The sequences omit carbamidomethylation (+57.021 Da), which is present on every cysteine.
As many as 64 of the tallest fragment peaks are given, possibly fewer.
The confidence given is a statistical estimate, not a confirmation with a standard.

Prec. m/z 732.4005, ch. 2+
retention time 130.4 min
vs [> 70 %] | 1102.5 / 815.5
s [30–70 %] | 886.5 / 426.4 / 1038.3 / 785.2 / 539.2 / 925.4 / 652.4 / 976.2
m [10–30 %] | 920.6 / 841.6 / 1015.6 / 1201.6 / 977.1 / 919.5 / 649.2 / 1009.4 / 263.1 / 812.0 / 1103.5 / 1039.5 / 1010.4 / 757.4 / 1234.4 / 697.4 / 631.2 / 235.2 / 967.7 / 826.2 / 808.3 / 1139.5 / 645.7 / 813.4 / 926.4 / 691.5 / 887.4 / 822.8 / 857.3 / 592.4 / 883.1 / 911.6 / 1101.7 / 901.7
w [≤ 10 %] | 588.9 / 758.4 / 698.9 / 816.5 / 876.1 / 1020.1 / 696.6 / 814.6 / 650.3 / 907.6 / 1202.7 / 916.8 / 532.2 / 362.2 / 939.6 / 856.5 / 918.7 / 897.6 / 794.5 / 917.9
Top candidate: DFVSEAYLITLGK(+8) [low, 50%] / DFVSEAYLLTLGK(+8) [low, 50%]
Leucine and isoleucine cannot be told apart here.
Measured neutral mass: 1462.786 Da
Labelled peaks, taking the likeliest candidate:
ion	m/z
b2	263.1
b3	362.2
y4	426.4
y5	539.2
b6-18	631.2
b6	649.2
b6 M+1	650.3
y6	652.4
y7	815.5
y7 M+1	816.5
y8	886.5
y8 M+1	887.4
b8	925.4
b8 M+1	926.4
y9	1015.6
y10	1102.5
y10 M+1	1103.5
b10	1139.5
y11	1201.6
y11 M+1	1202.7

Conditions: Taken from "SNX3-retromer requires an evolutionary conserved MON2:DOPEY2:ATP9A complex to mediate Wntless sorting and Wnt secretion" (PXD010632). Sample from Homo sapiens. Proteins were cut into peptides with trypsin. Note that the data were acquired on LTQ Orbitrap Velos with CID fragmentation. Expect fragment mass errors of up to 0.5 m/z.